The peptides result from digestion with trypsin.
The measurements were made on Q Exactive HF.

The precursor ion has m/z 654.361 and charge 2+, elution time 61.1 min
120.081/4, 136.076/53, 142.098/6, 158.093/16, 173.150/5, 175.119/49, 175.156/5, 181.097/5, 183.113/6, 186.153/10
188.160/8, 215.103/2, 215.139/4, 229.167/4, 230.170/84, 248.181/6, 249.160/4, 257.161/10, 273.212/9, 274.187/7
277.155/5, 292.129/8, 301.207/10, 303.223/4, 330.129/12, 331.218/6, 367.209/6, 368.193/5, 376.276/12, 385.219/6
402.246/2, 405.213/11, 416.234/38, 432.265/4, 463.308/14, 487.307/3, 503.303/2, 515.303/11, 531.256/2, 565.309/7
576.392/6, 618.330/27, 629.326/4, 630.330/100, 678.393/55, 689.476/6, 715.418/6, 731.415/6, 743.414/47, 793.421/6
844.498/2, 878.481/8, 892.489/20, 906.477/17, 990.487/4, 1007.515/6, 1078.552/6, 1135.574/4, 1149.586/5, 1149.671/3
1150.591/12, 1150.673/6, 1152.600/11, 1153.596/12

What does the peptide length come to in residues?
9 residues long.

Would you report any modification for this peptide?
Yes, namely a TMT 6/10/11-plex tag on the N-terminus.

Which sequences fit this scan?
- (tmt)-ADVDLYQVR | secure

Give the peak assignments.
175.119 = y1, 274.187 = y2, 402.246 = y3, 565.309 = y4, 678.393 = y5, 793.421 = y6, 892.489 = y7, 1007.515 = y8, 301.207 = b1, 416.234 = b2, 515.303 = b3, 630.330 = b4, 743.414 = b5, 906.477 = b6, 158.093 = y1-NH3, 257.161 = y2-NH3, 385.219 = y3-NH3, 990.487 = y8-NH3, 273.212 = a1, 487.307 = a3, 715.418 = a5, 878.481 = a6, 215.103 = internal DV, 249.160 = internal LY-CO, 277.155 = internal LY, 292.129 = internal YQ, 330.129 = internal DVD, 405.213 = internal LYQ, 136.076 = imm(Y), 230.170 = tag ion

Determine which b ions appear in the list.
b1, b2, b3, b4, b5 and b6.

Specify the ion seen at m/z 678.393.
m/z 678.393 is identified as y5, representing the last 5 residues (LYQVR), charge 1+.